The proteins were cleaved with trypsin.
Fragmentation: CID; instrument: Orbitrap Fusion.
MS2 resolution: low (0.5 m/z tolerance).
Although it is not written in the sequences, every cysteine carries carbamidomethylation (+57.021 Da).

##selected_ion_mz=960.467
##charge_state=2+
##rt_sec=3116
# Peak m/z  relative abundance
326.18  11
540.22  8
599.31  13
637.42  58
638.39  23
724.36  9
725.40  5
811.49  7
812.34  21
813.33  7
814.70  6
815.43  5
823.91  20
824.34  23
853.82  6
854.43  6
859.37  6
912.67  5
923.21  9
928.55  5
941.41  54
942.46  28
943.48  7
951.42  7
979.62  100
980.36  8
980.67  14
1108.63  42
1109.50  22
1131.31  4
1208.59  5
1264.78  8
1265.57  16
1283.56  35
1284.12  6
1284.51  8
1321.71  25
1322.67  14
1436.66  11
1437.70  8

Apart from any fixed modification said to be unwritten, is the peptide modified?
None to report.

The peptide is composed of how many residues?
20 amino acid residues.

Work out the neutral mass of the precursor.
Computed: 1918.919 Da. Method: (m/z − 1.00728) × 2.

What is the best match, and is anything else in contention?
SDAPIDGGVEPASSPPPQAK
Confidence in the match: very strong, 99%
Could also be: none in contention

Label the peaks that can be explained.
979.62 [y10+]; 637.42 [y6+]; 941.41 [b10+]; 1108.63 [y11+]; 1283.56 [b14+]; 942.46 [b10+ M+1]; 1321.71 [y14+]; 638.39 [y6+ M+1]; 824.34 [y17++]; 812.34 [b9+]; 1265.57 [b14-H2O+]; 1322.67 [y14+ M+1]; 599.31 [b6+]; 1436.66 [y15+]; 724.36 [y7+]; 540.22 [y5+]; 1264.78 [y13+]; 1437.70 [y15+ M+1]; 951.42 [precursor-H2O++]; 813.33 [b9+ M+1]; 811.49 [y8+]; 859.37 [y18++]; 725.40 [y7+ M+1]

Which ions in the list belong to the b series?
b6, b9, b10 and b14.

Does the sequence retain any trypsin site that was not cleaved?
None present.

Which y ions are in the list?
y5, y6, y7, y8, y10, y11, y13, y14, y15, y17 and y18.

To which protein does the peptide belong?
Uncharacterized protein (AB1Y20_006771, A0AB34J1B5), residues 558 to 577.